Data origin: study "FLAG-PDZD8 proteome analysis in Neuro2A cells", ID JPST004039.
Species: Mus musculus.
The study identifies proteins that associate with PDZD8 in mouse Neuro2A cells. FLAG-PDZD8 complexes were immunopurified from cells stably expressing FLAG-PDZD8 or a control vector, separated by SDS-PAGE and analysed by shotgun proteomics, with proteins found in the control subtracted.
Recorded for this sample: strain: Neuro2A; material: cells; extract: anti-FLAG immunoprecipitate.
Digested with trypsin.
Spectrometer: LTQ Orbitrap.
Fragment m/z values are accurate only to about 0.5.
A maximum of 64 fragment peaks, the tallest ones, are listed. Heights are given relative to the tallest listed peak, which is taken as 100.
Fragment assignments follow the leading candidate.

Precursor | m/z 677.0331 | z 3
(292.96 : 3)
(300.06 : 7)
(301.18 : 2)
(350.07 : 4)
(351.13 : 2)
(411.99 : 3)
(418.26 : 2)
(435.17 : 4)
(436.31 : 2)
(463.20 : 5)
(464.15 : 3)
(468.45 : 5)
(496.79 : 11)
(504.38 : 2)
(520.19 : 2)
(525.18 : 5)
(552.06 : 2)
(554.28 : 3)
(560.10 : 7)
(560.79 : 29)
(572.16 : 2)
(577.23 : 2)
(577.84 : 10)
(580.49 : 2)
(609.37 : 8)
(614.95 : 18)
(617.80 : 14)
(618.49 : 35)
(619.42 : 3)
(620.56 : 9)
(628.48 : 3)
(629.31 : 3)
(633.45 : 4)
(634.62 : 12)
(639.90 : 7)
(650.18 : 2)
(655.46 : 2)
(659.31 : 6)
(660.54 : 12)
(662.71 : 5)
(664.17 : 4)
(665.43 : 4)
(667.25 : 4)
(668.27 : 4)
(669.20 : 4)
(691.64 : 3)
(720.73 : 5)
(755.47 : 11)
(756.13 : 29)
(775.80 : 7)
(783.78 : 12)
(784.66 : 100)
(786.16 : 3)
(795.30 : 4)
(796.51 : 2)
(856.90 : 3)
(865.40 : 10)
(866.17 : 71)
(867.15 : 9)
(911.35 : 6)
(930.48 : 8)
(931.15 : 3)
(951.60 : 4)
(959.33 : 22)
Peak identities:
* 560.79 = y_9++
* 617.80 = y_10++
* 755.47 = y_12++
* 783.78 = y_13++
* 865.40 = y_14++
* 930.48 = y_15++
* 620.56 = y_15+++
* 300.06 = b_3
* 463.20 = b_4
* 520.19 = b_5
* 667.25 = b_6
* 795.30 = b_7
Possible sequences:
  LGEYGFQN(deam)ALIVRYTRK (leaning)
  LGEYGFQ(deam)NALIVRYTRK (doubtful)
Localization is not certain.